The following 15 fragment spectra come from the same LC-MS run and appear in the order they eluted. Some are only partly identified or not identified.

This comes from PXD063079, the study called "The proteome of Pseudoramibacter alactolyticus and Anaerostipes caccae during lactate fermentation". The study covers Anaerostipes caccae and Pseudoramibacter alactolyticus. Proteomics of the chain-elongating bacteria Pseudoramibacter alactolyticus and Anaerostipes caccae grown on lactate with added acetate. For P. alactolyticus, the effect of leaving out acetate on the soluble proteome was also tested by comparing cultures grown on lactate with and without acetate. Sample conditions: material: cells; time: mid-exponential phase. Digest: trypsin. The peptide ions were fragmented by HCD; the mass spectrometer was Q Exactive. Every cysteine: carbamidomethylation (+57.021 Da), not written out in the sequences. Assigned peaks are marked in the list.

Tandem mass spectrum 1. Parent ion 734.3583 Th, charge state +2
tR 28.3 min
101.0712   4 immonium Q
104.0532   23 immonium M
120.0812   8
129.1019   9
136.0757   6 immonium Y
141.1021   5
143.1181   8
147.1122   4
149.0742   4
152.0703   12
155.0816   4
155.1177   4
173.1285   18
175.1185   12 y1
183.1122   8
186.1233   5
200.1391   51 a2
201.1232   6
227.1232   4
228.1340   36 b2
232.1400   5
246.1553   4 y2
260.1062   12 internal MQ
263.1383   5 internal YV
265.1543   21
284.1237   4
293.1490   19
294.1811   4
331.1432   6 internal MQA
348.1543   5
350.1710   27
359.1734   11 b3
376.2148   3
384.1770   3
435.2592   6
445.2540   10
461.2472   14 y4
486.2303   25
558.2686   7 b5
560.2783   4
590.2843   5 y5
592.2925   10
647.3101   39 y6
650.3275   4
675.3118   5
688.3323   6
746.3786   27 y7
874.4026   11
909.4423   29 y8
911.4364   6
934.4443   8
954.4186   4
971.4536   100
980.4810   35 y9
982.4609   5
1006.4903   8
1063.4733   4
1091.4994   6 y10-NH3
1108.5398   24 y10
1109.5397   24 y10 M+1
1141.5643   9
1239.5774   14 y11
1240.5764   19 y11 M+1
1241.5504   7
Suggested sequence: NLMQAYVGESQAR as its M+1 isotope
Match confidence: 99%
Explained intensity: 50% | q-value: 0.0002 | Order not shown by the fragments: N1-L2, S10-Q11

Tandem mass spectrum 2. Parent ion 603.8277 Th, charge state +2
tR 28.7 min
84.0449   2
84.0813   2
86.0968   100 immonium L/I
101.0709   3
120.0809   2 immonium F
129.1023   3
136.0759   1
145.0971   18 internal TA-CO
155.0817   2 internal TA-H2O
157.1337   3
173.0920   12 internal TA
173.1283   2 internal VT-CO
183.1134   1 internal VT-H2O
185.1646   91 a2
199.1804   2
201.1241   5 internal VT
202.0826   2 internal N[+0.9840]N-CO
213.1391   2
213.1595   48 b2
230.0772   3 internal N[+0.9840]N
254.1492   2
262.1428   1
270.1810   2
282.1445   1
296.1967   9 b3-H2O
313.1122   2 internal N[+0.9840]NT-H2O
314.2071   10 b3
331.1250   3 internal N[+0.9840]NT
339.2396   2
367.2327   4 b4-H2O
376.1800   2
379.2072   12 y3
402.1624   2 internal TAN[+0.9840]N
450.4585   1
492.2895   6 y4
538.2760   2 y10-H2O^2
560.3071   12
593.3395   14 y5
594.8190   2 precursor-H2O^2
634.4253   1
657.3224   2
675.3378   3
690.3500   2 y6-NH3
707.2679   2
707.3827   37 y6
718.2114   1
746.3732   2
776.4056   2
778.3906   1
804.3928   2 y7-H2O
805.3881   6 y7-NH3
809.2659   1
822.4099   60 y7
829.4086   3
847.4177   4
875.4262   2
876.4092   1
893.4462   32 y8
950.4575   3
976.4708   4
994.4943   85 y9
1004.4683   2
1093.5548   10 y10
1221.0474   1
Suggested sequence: IVTAN[+0.9840]NTIGRF
Match confidence: 98%
Explained intensity: 88% | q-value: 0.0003 | Order not shown by the fragments: G9-F11

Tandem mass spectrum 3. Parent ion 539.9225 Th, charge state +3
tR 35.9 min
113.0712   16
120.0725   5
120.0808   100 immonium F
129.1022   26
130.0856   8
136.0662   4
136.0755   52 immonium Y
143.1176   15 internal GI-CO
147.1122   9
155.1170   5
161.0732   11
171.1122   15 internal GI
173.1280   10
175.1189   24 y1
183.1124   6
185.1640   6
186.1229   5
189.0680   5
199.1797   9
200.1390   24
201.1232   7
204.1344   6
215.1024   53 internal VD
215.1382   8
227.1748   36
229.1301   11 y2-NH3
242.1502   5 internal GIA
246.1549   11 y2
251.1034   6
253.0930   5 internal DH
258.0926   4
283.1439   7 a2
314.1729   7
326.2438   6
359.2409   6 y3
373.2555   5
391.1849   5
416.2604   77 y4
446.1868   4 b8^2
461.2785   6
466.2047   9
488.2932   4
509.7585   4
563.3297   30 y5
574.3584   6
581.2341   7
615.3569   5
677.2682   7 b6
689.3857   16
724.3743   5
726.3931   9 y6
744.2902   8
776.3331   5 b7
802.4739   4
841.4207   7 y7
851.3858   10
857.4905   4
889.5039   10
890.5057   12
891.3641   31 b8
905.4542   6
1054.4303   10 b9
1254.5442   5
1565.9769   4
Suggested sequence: FYDHGGVDYFGIAR as its M+1 isotope
Match confidence: 99%
Explained intensity: 57% | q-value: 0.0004 | Order not shown by the fragments: F1-G6

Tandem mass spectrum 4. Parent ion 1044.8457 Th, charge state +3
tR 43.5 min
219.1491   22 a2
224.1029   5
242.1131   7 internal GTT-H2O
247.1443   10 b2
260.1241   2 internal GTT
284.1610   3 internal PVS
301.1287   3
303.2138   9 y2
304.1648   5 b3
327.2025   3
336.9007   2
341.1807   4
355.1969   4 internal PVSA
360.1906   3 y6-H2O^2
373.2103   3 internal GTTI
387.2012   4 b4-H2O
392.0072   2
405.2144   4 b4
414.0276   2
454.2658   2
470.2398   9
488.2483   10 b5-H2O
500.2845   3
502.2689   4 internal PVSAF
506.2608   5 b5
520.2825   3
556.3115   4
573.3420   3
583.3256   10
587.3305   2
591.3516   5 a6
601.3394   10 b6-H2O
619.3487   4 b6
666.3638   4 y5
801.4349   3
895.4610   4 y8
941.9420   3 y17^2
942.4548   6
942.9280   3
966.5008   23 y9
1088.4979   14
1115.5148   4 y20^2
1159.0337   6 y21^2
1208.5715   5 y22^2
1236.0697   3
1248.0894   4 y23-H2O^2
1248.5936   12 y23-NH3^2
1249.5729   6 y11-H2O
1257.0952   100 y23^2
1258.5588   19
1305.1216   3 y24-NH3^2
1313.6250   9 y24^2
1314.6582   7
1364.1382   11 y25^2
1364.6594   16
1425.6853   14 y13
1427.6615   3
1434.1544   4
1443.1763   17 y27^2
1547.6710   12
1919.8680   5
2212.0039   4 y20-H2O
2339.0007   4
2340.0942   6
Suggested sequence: FVGTTIPVSAFEGREDGTWDAGTAAYEKR as its M+1 isotope
Match confidence: 99%
Explained intensity: 68% | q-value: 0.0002 | Order not shown by the fragments: F1-V2, A10-E12, G13-D16, G17-D20, G22-A24, A25-E27, K28-R29

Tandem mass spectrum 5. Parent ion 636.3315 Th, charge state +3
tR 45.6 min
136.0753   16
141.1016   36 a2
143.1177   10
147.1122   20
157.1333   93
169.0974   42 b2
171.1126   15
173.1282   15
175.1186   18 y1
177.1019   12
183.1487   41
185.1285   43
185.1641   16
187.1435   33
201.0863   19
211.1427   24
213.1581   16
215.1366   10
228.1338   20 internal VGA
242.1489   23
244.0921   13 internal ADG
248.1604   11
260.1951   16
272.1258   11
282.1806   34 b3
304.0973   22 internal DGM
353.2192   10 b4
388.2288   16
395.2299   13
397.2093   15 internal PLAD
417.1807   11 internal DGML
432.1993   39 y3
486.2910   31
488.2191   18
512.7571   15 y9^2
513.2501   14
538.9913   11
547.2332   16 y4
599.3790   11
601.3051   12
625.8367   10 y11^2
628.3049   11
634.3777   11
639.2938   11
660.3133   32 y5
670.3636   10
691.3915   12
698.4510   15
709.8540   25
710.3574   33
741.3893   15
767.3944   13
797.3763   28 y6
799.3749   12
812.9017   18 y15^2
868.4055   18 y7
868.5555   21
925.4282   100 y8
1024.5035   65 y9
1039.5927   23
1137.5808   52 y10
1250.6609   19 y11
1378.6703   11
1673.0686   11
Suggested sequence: APLADGMLIVGAHLDCPR as its M+1 isotope
Match confidence: 99%
Explained intensity: 44% | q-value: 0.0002 | Order not shown by the fragments: A1-P2, D5-M7, C16-P17

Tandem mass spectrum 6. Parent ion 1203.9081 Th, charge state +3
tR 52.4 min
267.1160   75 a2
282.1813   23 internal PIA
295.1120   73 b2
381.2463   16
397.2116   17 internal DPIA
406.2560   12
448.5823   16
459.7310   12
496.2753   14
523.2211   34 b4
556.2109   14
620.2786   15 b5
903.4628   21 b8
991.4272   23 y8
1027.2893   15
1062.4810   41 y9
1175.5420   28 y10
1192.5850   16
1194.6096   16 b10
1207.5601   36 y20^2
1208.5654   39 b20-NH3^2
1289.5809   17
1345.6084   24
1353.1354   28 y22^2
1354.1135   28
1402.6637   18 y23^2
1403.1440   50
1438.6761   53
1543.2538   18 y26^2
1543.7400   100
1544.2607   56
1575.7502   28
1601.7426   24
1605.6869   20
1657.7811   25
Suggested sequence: MYIDPIAVQYPENLRDDHYVIATYYCATGR as its M+2 isotope
Match confidence: 80%
Competing matches: anything else (confidence 20%)

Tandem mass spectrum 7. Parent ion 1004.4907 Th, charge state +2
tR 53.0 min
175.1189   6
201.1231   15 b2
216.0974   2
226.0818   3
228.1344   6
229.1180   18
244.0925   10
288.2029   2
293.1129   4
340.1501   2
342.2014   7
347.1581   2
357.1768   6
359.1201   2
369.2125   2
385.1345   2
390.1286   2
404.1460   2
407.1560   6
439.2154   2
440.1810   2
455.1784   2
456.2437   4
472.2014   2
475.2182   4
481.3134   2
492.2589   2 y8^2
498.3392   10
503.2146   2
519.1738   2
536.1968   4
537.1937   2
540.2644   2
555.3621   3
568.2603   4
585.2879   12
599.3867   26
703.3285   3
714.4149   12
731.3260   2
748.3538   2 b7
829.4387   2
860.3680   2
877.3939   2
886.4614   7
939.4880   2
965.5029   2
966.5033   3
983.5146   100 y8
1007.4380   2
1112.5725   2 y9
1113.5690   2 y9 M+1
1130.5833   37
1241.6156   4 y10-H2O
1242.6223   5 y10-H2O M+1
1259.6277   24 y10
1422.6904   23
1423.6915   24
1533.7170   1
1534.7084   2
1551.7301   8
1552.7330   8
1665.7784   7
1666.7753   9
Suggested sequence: LSGEDVFFEQMAQHQLK as its M+1 isotope
Match confidence: 40%
Competing matches: anything else (confidence 60%)

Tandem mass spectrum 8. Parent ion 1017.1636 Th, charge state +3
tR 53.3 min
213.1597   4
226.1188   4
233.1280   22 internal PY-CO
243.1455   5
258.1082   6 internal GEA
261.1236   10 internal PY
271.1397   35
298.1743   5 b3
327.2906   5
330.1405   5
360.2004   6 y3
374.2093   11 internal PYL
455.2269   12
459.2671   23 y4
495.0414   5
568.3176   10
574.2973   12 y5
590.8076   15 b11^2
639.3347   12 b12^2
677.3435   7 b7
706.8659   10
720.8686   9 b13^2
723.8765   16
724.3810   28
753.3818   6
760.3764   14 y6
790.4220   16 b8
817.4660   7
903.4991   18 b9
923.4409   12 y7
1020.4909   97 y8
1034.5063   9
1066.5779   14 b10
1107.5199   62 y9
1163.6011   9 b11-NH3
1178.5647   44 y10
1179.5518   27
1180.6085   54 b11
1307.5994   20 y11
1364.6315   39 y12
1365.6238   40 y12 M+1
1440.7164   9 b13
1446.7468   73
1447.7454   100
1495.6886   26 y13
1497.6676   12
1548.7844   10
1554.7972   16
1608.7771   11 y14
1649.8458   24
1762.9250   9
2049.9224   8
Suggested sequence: SPIGANHLIYNPYLMGEASPYWDVNAR as its M+1 isotope
Match confidence: 99%
Explained intensity: 59% | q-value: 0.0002 | Order not shown by the fragments: S1-I3, G4-H7, N25-R27

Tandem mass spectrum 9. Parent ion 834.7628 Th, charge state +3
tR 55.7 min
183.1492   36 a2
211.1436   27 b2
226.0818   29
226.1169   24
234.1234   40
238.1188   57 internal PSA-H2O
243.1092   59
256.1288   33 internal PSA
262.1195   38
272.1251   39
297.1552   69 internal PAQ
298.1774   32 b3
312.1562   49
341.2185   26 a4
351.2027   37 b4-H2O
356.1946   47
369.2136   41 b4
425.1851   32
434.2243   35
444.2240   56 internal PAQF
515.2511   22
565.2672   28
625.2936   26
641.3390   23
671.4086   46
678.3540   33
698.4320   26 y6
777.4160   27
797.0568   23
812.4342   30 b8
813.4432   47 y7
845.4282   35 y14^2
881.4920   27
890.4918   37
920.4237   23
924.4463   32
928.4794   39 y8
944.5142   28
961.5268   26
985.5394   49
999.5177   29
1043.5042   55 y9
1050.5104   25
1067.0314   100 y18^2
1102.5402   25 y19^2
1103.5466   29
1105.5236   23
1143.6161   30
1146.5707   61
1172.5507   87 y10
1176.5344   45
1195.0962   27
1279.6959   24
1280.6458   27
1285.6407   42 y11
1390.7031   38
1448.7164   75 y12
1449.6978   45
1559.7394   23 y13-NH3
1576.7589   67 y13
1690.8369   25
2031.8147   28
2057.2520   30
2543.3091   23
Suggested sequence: LPSAPAQFIQYLEDDDRPQVAK as its M+1 isotope
Match confidence: 99%
Explained intensity: 44% | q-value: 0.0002 | Order not shown by the fragments: L1-P2, P5-F8, R17-K22

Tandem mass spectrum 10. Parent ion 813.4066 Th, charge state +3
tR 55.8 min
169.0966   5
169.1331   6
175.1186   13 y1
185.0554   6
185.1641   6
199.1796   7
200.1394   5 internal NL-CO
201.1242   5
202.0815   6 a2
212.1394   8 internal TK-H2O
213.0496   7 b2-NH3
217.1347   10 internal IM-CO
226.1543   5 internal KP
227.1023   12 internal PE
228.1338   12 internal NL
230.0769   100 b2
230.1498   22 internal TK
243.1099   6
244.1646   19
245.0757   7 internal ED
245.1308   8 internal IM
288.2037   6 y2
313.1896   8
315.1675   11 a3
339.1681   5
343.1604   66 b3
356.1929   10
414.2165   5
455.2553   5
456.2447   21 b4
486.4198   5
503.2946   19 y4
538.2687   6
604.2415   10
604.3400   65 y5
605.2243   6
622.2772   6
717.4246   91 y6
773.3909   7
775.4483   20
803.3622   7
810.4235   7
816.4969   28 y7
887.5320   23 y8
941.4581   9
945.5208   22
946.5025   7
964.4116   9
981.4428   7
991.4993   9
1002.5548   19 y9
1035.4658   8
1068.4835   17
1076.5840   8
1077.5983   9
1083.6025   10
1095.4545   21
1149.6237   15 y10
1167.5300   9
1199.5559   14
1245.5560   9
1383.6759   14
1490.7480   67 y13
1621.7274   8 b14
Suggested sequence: DNLIMMTKPEDFDAVITTNLR as its M+1 isotope
Match confidence: 99%
Explained intensity: 65% | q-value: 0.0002 | Order not shown by the fragments: D1-N2, M5-K8, P9-D11, T18-N19

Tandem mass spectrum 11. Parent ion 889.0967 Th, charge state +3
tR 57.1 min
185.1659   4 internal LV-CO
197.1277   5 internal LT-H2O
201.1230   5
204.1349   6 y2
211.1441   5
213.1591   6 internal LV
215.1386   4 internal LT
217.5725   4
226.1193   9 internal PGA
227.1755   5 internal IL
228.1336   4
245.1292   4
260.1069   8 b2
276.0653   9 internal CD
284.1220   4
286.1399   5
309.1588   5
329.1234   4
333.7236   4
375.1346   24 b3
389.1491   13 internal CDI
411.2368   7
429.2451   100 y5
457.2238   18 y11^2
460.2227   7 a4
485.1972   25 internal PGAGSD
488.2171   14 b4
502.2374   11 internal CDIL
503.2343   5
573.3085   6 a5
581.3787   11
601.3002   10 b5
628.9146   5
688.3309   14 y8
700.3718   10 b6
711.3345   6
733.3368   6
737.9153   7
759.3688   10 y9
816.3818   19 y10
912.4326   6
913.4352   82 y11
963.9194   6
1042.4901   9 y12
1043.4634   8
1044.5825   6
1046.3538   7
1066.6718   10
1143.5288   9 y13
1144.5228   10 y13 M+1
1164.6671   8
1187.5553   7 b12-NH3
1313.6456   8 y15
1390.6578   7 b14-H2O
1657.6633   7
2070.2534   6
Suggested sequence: VCDILVN[+0.9840]GGFGAFGLTEPGAGSDPGAGK as its M+1 isotope
Match confidence: 75%
Competing matches: VCDILVNGGFGAFGLTEPGAGSDPGAGK as its M+2 isotope (confidence 15%)

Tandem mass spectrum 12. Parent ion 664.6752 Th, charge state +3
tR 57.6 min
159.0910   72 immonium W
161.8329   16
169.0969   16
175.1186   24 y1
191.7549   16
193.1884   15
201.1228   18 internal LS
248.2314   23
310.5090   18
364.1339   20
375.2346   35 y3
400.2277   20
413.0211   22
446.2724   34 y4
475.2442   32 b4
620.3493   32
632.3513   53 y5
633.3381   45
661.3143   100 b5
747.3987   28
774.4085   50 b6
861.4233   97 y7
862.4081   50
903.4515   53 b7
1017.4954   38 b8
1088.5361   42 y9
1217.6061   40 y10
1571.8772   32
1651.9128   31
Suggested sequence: RFGNWLENLNDWALSR as its M+1 isotope
Match confidence: 90%
Explained intensity: 64% | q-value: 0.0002 | Order not shown by the fragments: R1-N4, N10-D11, L14-S15

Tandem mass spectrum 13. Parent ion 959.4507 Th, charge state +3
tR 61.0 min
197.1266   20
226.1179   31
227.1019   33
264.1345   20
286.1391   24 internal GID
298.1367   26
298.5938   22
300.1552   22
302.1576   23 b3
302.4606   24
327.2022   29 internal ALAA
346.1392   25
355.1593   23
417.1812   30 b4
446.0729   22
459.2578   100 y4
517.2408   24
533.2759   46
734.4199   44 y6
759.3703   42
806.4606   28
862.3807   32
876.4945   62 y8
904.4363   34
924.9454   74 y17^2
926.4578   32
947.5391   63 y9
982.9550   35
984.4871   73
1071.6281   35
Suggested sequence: MGIDFTFVDPDCTDEALAAAFKPNTK as its M+2 isotope
Match confidence: 90%
Explained intensity: 41% | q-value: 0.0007 | Order not shown by the fragments: M1-I3, F5-D9, P10-L17, F21-K22, P23-K26

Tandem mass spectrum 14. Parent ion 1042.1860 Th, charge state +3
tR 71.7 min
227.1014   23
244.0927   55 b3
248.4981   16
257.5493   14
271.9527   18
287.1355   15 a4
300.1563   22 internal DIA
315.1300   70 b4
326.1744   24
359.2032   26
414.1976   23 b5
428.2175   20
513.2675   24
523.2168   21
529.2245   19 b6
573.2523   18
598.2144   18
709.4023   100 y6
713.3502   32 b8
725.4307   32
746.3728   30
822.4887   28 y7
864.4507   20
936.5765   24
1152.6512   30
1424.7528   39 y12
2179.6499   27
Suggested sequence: DGAAVDIAIGDGEGDPVFCITDLLPHLSQK as its M+1 isotope
Match confidence: 90%
Explained intensity: 51% | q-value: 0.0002 | Order not shown by the fragments: D1-A3, I7-A8, I9-F18, C19-L23, P25-K30

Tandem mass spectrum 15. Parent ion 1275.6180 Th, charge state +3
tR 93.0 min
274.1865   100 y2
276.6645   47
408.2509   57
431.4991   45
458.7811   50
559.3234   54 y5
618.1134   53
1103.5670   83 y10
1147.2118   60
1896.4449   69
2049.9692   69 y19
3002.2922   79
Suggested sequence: LTFDNNYFN[+0.9840]ALYQGIPIGGYTQMVANMLDGIDVR
Match confidence: 15%
Competing matches: LTFDN[+0.9840]NYFNALYQGIPIGGYTQMVANMLDGIDVR (confidence 15%); LTFDNN[+0.9840]YFNALYQGIPIGGYTQMVANMLDGIDVR (confidence 10%); LTFDNNYFNALYQGIPIGGYTQMVANMLDGIDVR as its M+1 isotope (confidence 10%); anything else (confidence 50%)